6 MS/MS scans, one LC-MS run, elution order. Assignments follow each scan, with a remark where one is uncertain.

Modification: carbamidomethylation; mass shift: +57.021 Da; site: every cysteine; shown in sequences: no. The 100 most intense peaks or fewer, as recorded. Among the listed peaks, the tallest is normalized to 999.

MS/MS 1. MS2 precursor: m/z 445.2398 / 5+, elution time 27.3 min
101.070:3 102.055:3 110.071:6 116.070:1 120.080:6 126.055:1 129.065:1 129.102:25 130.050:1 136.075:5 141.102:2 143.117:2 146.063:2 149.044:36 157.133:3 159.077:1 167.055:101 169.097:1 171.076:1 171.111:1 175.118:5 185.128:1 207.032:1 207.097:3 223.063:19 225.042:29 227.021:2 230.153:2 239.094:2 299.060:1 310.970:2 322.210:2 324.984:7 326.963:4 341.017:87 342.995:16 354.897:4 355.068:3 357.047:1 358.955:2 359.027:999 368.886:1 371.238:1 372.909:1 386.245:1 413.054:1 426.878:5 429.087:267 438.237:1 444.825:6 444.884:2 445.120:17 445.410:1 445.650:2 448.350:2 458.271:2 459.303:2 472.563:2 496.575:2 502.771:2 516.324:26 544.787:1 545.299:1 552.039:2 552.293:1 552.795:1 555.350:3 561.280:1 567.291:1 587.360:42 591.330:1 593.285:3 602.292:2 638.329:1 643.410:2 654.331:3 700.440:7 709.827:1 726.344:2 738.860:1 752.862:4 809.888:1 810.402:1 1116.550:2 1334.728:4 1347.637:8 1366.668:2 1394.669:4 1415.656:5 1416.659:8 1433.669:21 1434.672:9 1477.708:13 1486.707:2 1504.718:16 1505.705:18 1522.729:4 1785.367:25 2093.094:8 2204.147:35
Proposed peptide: QSSVRGASRGFSSGSAIAGGVKR
Est. probability: 0.60
Alternative assignments: none of these - 0.40
Annotated peaks: 101.070 is a1, 120.080 is imm(F), 175.118 is y1, 230.153 is y4 2+, 386.245 is y8 2+, 458.271 is y10 2+, 459.303 is y4, 516.324 is y5, 545.299 is y12 2+, 567.291 is b11 2+, 587.360 is y6, 602.292 is b12-NH3 2+, 654.331 is b13 2+, 700.440 is y7, 726.344 is b15 2+, 752.862 is b16-H2O 2+, 809.888 is b17-NH3 2+, 1116.550 is b11-NH3, 1347.637 is b14-NH3, 1433.669 is b15-H2O, 1434.672 is b15-H2O isotope, 1504.718 is b16-H2O, 1505.705 is b16-NH3, 1522.729 is b16

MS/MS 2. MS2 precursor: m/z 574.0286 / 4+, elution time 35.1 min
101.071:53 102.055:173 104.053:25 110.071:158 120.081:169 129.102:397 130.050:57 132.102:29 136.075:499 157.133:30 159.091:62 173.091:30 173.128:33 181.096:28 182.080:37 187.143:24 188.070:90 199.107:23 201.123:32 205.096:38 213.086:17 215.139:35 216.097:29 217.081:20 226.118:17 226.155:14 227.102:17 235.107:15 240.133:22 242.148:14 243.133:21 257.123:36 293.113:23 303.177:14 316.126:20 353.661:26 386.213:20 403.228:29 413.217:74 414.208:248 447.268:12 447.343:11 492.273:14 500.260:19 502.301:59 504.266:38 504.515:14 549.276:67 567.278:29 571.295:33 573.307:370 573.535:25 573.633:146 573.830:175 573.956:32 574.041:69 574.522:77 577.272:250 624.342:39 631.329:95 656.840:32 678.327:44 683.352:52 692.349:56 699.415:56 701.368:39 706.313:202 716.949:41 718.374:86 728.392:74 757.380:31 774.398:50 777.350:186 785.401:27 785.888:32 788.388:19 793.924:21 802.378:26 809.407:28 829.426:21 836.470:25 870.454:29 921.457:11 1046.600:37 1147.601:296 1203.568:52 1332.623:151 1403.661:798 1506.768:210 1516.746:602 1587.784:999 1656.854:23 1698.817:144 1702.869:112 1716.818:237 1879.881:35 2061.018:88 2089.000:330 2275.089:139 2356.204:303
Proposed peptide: REQYEALAEKNRRDAEEW
Est. probability: 0.90
Alternative assignments: none close
Modified residues: none
Mass error: -1.3 ppm
Matched intensity: 52%
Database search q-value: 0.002
Annotated peaks: 101.071 is imm(Q), 102.055 is imm(E), 136.075 is imm(Y), 159.091 is imm(W), 205.096 is y1, 293.113 is internal YE, 316.126 is y2-H2O, 353.661 is b5 2+, 386.213 is a3, 414.208 is b3, 549.276 is a4, 577.272 is b4, 706.313 is b5, 777.350 is b6, 785.888 is y13-NH3 2+, 1332.623 is y10, 1403.661 is y11, 1516.746 is y12, 1587.784 is y13, 1698.817 is y14-H2O, 1716.818 is y14, 1879.881 is y15, 2089.000 is b17

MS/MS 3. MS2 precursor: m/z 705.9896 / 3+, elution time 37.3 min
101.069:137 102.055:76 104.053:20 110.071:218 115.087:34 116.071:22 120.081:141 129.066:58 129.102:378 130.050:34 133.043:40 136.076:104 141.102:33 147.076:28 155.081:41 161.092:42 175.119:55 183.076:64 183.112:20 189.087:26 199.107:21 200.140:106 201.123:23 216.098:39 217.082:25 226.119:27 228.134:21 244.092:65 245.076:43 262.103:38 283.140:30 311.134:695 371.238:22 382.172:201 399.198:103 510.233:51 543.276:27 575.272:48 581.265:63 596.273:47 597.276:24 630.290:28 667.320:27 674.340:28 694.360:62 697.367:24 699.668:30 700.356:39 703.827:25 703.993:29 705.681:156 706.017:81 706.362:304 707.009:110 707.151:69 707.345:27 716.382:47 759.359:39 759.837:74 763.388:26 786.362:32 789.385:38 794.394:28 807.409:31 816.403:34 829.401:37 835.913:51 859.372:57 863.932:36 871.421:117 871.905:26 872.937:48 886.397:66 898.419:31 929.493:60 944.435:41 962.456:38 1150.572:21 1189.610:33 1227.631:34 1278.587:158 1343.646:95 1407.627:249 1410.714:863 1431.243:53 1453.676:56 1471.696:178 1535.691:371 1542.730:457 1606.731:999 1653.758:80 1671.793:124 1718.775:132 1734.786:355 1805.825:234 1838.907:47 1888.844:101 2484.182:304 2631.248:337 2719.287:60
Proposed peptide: [-17.0265]-QAQAQAQEETCIM[+15.9949]APRER
Est. probability: 0.99
Alternative assignments: none close
Modified residues: cyclisation to pyroglutamate on the N-terminus and oxidation on M13
Mass error: -0.2 ppm
Matched intensity: 45%
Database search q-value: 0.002
Annotated peaks: 101.069 is imm(Q), 102.055 is imm(E), 104.053 is imm(M), 133.043 is imm(C(cam)), 155.081 is a2, 175.119 is y1, 183.076 is b2, 283.140 is a3, 311.134 is b3, 382.172 is b4, 399.198 is internal AQAQ, 510.233 is b5, 543.276 is y9-CH4SO 2+, 575.272 is y9 2+, 581.265 is b6, 759.837 is y12-NH3 2+, 859.372 is y14-NH3 2+, 1278.587 is y10, 1407.627 is y11, 1471.696 is y12-CH4SO, 1535.691 is y12, 1542.730 is y13-CH4SO, 1606.731 is y13, 1734.786 is y14, 1805.825 is y15

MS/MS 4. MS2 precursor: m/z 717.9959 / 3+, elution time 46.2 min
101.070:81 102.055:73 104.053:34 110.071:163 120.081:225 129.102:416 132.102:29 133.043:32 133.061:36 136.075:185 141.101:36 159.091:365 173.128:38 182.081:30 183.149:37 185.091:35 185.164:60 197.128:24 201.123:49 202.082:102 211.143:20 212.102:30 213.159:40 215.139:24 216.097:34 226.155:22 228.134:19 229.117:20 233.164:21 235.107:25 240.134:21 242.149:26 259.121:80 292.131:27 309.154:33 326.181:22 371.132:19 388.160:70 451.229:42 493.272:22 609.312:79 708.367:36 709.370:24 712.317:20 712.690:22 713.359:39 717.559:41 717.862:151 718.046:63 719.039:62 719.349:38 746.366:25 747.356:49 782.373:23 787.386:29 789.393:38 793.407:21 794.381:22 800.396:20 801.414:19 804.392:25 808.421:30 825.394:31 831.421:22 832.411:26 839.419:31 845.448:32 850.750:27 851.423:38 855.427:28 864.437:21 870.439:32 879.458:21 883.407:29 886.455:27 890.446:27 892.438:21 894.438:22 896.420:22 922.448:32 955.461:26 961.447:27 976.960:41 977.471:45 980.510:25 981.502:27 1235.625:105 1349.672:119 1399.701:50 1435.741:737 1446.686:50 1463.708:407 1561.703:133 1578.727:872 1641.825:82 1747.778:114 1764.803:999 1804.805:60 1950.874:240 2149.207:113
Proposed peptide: SNWWDNNSNQVAFSRGNR
Est. probability: 0.90
Alternative assignments: none close
Modified residues: none
Mass error: +1.3 ppm
Matched intensity: 49%
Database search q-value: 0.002
Annotated peaks: 101.070 is imm(Q), 120.081 is imm(F), 159.091 is imm(W), 202.082 is b2, 228.134 is internal QV, 235.107 is internal FS, 371.132 is b3-NH3, 388.160 is b3, 609.312 is y11-H2O 2+, 712.317 is precursor-NH3 3+, 1235.625 is y11, 1349.672 is y12, 1446.686 is y13-NH3, 1463.708 is y13, 1561.703 is y14-NH3, 1578.727 is y14, 1747.778 is y15-NH3, 1764.803 is y15, 1950.874 is y16

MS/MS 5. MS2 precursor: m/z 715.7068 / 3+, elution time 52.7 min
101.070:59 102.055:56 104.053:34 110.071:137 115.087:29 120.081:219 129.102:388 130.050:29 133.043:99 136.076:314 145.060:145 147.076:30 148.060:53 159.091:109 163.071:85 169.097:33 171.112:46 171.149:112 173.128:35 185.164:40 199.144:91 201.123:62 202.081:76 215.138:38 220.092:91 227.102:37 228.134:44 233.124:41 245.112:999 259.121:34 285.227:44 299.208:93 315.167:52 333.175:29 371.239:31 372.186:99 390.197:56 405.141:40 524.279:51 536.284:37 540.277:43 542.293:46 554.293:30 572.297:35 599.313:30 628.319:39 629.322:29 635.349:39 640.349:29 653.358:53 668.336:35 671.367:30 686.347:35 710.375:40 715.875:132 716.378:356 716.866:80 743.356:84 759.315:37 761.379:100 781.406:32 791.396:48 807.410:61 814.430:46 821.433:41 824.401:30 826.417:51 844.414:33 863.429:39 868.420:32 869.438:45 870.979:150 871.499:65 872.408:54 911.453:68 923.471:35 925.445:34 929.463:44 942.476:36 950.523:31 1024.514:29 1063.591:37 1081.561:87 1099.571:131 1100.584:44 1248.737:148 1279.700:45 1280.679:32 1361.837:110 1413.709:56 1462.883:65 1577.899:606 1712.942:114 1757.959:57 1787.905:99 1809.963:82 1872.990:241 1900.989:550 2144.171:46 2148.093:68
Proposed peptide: KGIPAGNIREVLITDYCPE
Est. probability: 0.90
Alternative assignments: none close
Modified residues: only the fixed ones
Mass error: +2.3 ppm
Matched intensity: 41%
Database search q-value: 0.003
Annotated peaks: 102.055 is imm(E), 130.050 is y1-H2O, 133.043 is imm(C(cam)), 136.076 is imm(Y), 148.060 is y1, 169.097 is b2-NH3, 227.102 is y2-H2O, 245.112 is y2, 299.208 is b3, 405.141 is y3, 870.979 is b16 2+, 942.476 is b17-NH3 2+, 1248.737 is b12, 1361.837 is b13, 1462.883 is b14, 1577.899 is b15, 1872.990 is a17, 1900.989 is b17

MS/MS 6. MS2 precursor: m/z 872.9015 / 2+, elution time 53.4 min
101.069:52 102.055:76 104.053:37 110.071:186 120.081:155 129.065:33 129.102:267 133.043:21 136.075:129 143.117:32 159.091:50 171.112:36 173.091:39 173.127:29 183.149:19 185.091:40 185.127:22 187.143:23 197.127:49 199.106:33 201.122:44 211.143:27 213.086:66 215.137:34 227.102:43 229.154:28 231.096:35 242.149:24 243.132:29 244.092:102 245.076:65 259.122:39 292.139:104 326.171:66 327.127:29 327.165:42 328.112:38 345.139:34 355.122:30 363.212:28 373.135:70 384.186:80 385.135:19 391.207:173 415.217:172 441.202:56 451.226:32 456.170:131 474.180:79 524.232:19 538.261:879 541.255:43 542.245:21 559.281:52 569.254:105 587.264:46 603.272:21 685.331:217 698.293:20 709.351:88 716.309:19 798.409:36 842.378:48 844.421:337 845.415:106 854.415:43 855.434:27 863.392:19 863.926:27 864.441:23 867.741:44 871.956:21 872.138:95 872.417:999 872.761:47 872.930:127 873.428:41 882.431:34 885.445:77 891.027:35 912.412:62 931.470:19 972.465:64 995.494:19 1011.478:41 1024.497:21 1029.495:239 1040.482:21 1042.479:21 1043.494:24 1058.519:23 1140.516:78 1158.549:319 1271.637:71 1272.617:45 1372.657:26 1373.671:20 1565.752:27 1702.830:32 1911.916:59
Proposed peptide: AGDETIEGSSLFPGHVE
Est. probability: 0.99
Alternative assignments: none close
Modified residues: none
Mass error: -3.8 ppm
Matched intensity: 50%
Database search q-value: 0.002
Annotated peaks: 101.069 is a2, 102.055 is imm(E), 110.071 is imm(H), 120.081 is imm(F), 129.065 is b2, 173.127 is internal SL-CO, 187.143 is internal TI-CO, 197.127 is internal TI-H2O, 201.122 is internal SL, 213.086 is internal ET-H2O, 215.137 is internal TI, 231.096 is internal ET, 243.132 is internal IE, 244.092 is b3, 245.076 is internal DE, 292.139 is internal PGH, 345.139 is a4, 355.122 is b4-H2O, 373.135 is b4, 384.186 is y3, 391.207 is internal PGHV, 441.202 is y4, 456.170 is b5-H2O, 474.180 is b5, 538.261 is y5, 569.254 is b6-H2O, 587.264 is b6, 685.331 is y6, 698.293 is b7-H2O, 716.309 is b7, 798.409 is y7, 885.445 is y8, 972.465 is y9, 1011.478 is y10-H2O, 1029.495 is y10, 1042.479 is b11-H2O, 1140.516 is y11-H2O, 1158.549 is y11, 1271.637 is y12, 1372.657 is y13, 1373.671 is y13 isotope

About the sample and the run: Species: Mus musculus. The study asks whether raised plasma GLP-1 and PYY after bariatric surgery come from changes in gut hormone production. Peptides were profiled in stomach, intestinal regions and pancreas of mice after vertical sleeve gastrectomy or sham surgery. Experimental condition: extract: 80% acetonitrile supernatant, HLB solid phase extraction, reduced and alkylated peptides. The peptides were measured without protease digestion. Note that the instrument was Q Exactive.